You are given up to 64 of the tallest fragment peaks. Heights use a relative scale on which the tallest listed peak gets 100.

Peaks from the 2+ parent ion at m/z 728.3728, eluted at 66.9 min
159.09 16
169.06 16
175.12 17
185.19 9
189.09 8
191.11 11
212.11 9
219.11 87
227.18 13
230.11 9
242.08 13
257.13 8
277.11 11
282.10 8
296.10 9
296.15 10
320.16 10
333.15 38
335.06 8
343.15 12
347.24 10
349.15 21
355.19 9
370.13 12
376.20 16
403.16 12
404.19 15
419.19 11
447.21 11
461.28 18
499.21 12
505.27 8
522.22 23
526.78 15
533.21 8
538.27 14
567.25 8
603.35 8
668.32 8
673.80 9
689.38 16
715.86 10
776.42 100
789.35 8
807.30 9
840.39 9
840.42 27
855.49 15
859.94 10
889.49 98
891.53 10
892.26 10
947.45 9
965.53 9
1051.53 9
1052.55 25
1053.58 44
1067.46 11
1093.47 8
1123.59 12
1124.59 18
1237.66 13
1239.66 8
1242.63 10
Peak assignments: y5 = 461.28 | y7 = 689.38 | y8 = 776.42 | y9 = 889.49 | y10 = 1052.55 | y10²⁺ = 526.78 | y11 = 1123.59 | y12 = 1237.66 | b2 = 219.11 | b3 = 333.15 | b4 = 404.19 | b5 = 567.25 | a4 = 376.20
What it could be:
1. FANAYLSDLGGSIK | 0.99
Precursor mass error: -6.5 ppm | Bonds covered: 7 of 13 | Source protein: Aldehyde dehydrogenase 1A1 (Aldh1a1, P51647) | Precursor neutral mass: 1454.731 Da | Order taken from the database: F1-A2, D8-L9, G10-K14

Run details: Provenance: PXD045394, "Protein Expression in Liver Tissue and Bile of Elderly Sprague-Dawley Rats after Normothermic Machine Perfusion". The sample was obtained from Rattus norvegicus. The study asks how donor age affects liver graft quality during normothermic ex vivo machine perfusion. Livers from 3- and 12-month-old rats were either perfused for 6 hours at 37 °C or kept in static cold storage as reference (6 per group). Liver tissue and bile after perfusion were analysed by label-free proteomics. Recorded for this sample: strain: Sprague-Dawley; material: liver tissue. The digest was prepared with trypsin. Instrument: impact II.